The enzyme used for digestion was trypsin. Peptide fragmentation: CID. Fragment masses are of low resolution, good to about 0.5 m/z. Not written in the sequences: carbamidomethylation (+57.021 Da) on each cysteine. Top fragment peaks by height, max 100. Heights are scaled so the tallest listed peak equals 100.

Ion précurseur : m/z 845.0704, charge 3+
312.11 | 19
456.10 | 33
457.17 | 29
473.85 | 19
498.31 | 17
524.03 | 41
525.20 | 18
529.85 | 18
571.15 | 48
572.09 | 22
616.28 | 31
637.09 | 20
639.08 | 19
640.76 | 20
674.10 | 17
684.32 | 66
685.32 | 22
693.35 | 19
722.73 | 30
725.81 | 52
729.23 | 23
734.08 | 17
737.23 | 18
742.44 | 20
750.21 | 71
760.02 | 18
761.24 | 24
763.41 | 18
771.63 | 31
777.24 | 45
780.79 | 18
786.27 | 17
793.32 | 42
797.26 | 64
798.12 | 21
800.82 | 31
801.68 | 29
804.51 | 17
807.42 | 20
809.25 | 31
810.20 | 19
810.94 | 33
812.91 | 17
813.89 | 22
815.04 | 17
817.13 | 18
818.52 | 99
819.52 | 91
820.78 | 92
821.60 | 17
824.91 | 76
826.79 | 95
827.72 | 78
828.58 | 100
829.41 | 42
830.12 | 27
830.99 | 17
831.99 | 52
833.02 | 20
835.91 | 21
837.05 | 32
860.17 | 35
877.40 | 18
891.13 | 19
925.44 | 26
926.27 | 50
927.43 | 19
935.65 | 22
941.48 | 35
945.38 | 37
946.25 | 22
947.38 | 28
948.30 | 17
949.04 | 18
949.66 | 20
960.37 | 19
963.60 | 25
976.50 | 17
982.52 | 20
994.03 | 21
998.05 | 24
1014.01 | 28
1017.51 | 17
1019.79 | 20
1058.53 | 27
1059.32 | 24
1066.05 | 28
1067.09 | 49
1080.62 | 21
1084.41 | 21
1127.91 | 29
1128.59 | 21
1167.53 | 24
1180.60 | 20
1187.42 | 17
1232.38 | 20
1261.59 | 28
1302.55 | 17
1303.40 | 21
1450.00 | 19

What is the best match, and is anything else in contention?
REDPTFQALEDFGTELIDSGHR [99%]

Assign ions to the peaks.
312.11 is y2, 456.10 is y4, 498.31 is b4, 529.85 is b9²⁺, 571.15 is y5, 572.09 is y5 13C, 616.28 is y11²⁺, 674.10 is y12²⁺, 684.32 is y6, 685.32 is y6 13C, 725.81 is b12²⁺, 729.23 is b6-NH3 or y13-H2O²⁺, 750.21 is y20³⁺, 793.32 is y21³⁺, 797.26 is y7, 798.12 is y7 13C, 804.51 is b14²⁺, 925.44 is b16²⁺, 926.27 is y8, 927.43 is y8 13C, 945.38 is b8, 946.25 is b8 13C, 1067.09 is y19²⁺, 1084.41 is y10, 1187.42 is b10, 1302.55 is b11